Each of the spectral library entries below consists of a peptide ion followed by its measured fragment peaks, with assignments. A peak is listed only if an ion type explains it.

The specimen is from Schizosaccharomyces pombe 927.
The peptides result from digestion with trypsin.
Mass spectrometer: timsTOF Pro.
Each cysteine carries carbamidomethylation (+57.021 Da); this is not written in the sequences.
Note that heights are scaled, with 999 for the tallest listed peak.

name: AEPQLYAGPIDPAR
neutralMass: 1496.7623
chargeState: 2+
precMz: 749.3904
Peak m/z;Intensity;ion
326.180;28;y3-NH3
339.203;128;internal PQL
343.208;184;y3
458.242;37;y4
502.262;60;internal PQLY
521.274;31;b5-H2O
539.281;76;b5
573.305;128;internal PQLYA
630.324;19;internal PQLYAG
668.374;154;y6
684.338;30;b6-H2O
702.349;58;b6
704.870;26;y13-H2O^2
725.397;461;y7
773.387;39;b7
796.430;356;y8
830.398;18;b8
959.492;295;y9
1072.580;161;y10
1280.675;113;y12-NH3
1297.690;999;y12
Posterior probability: 99%

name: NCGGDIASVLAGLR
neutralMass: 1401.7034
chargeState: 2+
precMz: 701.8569
Peak m/z;Intensity;ion
258.053;91;b2-NH3
275.077;60;b2
389.124;52;b4
416.258;113;y4
504.153;192;b5
529.341;261;y5
589.237;43;a6
599.220;42;b6-H2O
611.382;50;y6-NH3
617.231;161;b6
628.411;120;y6
635.830;120;y13-H2O^2
644.838;66;y13^2
671.233;92;b7-NH3
688.278;142;b7
715.449;721;y7
757.302;42;b8-H2O
786.485;999;y8
856.358;48;b9-H2O
874.370;53;b9
899.567;320;y9
987.454;48;b10
1014.590;105;y10
1071.624;132;y11
1128.641;706;y12
Posterior probability: 99%